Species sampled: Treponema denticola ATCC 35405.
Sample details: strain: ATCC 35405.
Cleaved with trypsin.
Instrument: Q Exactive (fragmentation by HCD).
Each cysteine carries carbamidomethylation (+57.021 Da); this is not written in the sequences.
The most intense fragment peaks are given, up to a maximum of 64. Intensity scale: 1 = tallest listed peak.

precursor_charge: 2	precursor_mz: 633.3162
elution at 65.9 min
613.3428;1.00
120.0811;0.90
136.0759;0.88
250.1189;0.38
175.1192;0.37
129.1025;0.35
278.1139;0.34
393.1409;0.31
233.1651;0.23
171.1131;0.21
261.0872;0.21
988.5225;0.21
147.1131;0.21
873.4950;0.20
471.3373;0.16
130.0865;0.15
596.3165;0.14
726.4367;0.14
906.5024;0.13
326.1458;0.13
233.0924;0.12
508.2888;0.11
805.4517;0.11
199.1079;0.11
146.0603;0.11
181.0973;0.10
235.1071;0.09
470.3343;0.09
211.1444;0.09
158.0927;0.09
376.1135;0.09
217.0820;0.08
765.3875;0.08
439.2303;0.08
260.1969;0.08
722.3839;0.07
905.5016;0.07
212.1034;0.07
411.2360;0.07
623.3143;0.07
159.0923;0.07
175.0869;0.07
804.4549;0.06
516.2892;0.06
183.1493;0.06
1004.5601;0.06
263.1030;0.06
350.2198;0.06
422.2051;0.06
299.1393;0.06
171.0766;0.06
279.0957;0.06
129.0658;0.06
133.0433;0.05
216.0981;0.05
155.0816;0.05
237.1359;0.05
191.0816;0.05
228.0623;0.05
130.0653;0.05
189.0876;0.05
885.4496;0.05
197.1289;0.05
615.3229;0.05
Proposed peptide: NYDFLPGGNIR
Conf.: 99%
Not ruled out: none
Modifications: none
Error: -1.7 ppm
Backbone bonds with an ion: 5 of 10
Neutral mass: 1264.618 Da
Explained peaks: 175.1192: y1; 516.2892: y5; 613.3428: y6; 873.4950: y8; 988.5225: y9; 278.1139: b2; 393.1409: b3; 158.0927: y1-NH3; 596.3165: y6-NH3; 261.0872: b2-NH3; 376.1135: b3-NH3; 250.1189: a2; 155.0816: internal PG; 183.1493: internal LP-CO; 211.1444: internal LP; 212.1034: internal PGG; 235.1071: internal DF-CO; 263.1030: internal DF; 279.0957: internal YD; 326.1458: internal PGGN; 439.2303: internal PGGNI; 120.0811: F immonium; 136.0759: Y immonium